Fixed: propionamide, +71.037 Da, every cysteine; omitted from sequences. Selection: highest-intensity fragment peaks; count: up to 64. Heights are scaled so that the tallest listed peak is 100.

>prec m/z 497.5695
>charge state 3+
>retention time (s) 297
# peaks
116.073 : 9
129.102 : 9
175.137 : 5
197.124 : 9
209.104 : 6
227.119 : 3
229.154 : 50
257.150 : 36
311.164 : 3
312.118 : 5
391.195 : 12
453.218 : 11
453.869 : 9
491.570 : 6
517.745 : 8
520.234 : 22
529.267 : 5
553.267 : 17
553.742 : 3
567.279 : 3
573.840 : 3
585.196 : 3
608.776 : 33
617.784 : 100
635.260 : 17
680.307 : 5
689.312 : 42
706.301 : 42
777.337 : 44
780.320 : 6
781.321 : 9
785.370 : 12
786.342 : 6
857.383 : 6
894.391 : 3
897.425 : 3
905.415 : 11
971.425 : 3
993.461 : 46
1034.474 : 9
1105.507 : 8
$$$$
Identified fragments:
| m/z | ion |
|---|---|
| 391.195 | y3 |
| 520.234 | y4 |
| 635.260 | y5 |
| 706.301 | y6 |
| 777.337 | y7 |
| 905.415 | y8 |
| 453.218 | y8^2 |
| 1034.474 | y9 |
| 517.745 | y9^2 |
| 567.279 | y10^2 |
| 689.312 | y12^2 |
| 680.307 | y12-H2O^2 |
| 491.570 | prec-H2O^3 |
Peptide call: LDEVEKAADESER [high]
Formula: C60H99N17O27 | Calculated mass: 1489.6896 Da | Precursor error: -2.0 ppm | Backbone bonds with an ion: 9 of 12 | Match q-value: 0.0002 | Source protein: Tropomyosin alpha-3 chain (LOC127372349, A0A8P4G915) | Taxon: Dicentrarchus labrax | Measured neutral mass: 1489.687 Da

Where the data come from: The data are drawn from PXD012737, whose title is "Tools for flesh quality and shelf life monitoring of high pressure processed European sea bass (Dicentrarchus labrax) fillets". The sample was prepared from Dicentrarchus labrax. Myofibrillar (Tris/DTT/SDS) or sarcoplasmic (Tris) muscle extracts, acrylamide alkylation, short-GeLC in-gel trypsin digestion, C18 cleanup; nanoLC ChromXP C18 45 min gradient, TripleTOF 5600, IDA library of pooled mixture then SWATH per pool. Experimental condition: run type: pooled QC. Digest: trypsin. For these measurements the instrument was TripleTOF 5600.